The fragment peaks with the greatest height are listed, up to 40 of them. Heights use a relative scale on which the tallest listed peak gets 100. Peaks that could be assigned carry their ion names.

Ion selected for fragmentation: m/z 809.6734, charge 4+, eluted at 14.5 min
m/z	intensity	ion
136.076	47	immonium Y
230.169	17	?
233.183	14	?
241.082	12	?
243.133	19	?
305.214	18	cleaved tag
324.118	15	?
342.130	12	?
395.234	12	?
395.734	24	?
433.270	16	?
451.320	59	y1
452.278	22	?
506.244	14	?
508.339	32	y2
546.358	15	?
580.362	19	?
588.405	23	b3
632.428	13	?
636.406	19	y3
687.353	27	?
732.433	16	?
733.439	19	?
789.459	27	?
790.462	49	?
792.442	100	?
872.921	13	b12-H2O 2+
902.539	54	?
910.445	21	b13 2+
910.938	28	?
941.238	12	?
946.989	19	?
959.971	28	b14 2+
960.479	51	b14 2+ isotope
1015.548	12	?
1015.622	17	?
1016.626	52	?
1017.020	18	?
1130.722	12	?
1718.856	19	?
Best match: (tmtpro)-ALVLC(cam)QMHDFQDGVLYLYEQGK(tmtpro) - strong, 90%
Theoretical neutral mass: 3234.6703 Da | Error: -1.8 ppm | Matched intensity: 31% | Backbone bonds with an ion: 6 of 21 | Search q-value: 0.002 | Species: Homo sapiens | Measured neutral mass: 3234.664 Da | Order taken from the database: A1-V3, L4-G13, L15-E19

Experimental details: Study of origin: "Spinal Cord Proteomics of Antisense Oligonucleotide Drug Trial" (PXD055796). Derived from Homo sapiens. Conditions of this sample: run type: fraction series; material: spinal cord tissue; extract: high-pH reversed-phase peptide fraction; fraction: 05. Protease for the digest: trypsin. Tandem mass spectra were obtained on Orbitrap Astral by means of HCD fragmentation.